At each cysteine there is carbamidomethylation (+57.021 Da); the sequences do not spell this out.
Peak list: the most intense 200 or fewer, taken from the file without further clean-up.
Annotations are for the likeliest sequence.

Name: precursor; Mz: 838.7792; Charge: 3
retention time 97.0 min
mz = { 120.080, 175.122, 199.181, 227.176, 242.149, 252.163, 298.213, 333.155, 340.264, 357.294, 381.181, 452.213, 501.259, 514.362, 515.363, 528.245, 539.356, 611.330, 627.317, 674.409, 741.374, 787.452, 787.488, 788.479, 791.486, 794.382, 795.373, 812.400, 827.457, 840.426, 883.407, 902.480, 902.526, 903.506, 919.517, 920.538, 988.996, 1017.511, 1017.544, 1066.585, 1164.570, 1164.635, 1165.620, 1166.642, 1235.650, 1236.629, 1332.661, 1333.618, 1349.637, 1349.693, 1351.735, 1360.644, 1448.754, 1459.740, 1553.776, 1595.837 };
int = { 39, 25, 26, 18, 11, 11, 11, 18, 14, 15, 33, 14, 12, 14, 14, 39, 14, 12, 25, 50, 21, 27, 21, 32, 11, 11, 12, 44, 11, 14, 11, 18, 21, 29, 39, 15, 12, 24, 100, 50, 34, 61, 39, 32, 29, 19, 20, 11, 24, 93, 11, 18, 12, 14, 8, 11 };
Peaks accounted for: 175.122 is y1 +R, 514.362 is y4 +LLI, 674.409 is y5 +C, 787.488 is y6 +L, 902.526 is y7 +D, 1017.544 is y8 +D, 1164.635 is y9 +F, 1235.650 is y10 +A, 1349.693 is y11 +N, 1448.754 is y12 +V, 1595.837 is y13 +F, 227.176 is b2 +LL, 340.264 is b3 +L, 539.356 is b5 +QA, 919.517 is b9, 1066.585 is b10 +F, 1332.661 is y11-NH3, 902.480 is b9-NH3, 199.181 is a2, 242.149 is internal-LQ, 333.155 is internal-NAF, 381.181 is internal-PPGE, 528.245 is internal-PPGEF, 627.317 is internal-PPGEFV, 120.080 is imm. F
Candidates, best first:
1) LLLQAPPGEFVNAFDDLCLLIR | 99%
Calculated mass: 2513.3352 Da
Precursor error: -7.7 ppm
Matched intensity: 58%
Backbone bonds with an ion: 14 of 21
From protein: F-actin-capping protein subunit alpha (CAPZA3, G2HI32)
Residues: 18-39
Organism: Pan troglodytes
Neutral mass: 2513.316 Da
Order not shown by the fragments: Q4-A5, P6-E9

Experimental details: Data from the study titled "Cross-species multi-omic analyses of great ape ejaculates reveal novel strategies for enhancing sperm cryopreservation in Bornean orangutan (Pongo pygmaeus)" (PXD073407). Organisms in this study: Pan troglodytes and Pongo pygmaeus. Sample conditions: material: sperm cells. The protease here was trypsin. Source instrument: Orbitrap Fusion.